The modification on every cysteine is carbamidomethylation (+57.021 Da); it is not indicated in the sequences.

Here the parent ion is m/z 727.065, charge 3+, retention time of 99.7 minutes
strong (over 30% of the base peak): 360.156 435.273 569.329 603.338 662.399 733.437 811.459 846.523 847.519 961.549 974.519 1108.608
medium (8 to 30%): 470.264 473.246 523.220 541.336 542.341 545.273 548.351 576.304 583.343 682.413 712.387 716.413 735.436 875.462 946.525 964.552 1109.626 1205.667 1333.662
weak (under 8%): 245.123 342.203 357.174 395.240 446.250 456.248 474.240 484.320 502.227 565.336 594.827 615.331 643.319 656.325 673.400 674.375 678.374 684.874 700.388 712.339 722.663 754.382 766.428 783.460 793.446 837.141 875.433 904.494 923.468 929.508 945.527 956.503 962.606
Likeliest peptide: VPTTGIIEYPFDLANIIFR, probability 0.99
Intensity explained: 78%; Cleavages seen: 12 of 18; Order not shown by the fragments: V1-G5, I17-R19
What each peak is:
y6 733.437
b8 811.459
b9 974.519
y8 961.549
y5 662.399
y10++ 603.338
internal PFD 360.156
y9 1108.608
y3 435.273
y7 isotope 847.519
y7 846.523
b6 569.329
b7 682.413
internal PTTGI 470.264
y10 1205.667
b12 1333.662
internal PTTGII 583.343
internal YPFD 523.220
y4 548.351
a6 541.336
y6-NH3 716.413
a9 946.525
b9-H2O 956.503
y10-NH3++ 594.827
y11++ 684.874
b5 456.248
a8 783.460
b8-H2O 793.446
internal PTTG 357.174

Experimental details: Sample species: Adineta vaga. Soluble protein extraction by Dounce lysis, dialysis, FASP tryptic digestion, nanoUHPLC (C18 25 cm) on timsTOF Pro (Bruker) nanoLC-MS/MS. Proteolysis: trypsin. The data come from timsTOF Pro.